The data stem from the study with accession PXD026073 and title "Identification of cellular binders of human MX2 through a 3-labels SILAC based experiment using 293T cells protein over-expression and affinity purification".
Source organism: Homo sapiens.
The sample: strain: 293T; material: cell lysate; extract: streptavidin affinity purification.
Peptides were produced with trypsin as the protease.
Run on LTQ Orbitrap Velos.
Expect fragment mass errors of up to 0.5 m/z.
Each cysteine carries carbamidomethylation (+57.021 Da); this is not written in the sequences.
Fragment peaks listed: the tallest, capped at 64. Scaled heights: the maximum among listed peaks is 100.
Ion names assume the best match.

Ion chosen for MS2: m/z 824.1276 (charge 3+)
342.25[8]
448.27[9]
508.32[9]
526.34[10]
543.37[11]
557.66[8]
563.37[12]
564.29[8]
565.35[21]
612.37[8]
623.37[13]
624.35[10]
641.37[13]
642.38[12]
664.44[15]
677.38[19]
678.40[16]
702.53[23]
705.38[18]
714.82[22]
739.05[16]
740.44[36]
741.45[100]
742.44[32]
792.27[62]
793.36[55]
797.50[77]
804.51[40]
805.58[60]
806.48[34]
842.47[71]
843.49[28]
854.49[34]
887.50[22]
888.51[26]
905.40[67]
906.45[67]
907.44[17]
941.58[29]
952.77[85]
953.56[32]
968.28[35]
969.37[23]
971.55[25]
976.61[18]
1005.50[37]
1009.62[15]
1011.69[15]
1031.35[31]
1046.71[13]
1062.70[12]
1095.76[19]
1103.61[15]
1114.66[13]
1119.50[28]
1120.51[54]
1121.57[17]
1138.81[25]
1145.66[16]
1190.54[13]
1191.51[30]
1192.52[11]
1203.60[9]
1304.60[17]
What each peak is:
- 508.32: y4
- 565.35: y5
- 664.44: y6
- 971.55: y9
- 792.27: y14 2+
- 888.51: b7
- 1114.66: b9
- 557.66: b9 2+
- 1046.71: b18 2+
- 1145.66: b20 2+
- 677.38: b11-H2O 2+
- 741.45: b12-H2O 2+
Best candidate: LLR[+6.0201]EELQLLQEQGSYVGEVVR[+6.0201]
Reliability: almost certain
Error: -0.8 ppm | Share of listed intensity explained: 19% | Cleavages seen: 8 of 20 | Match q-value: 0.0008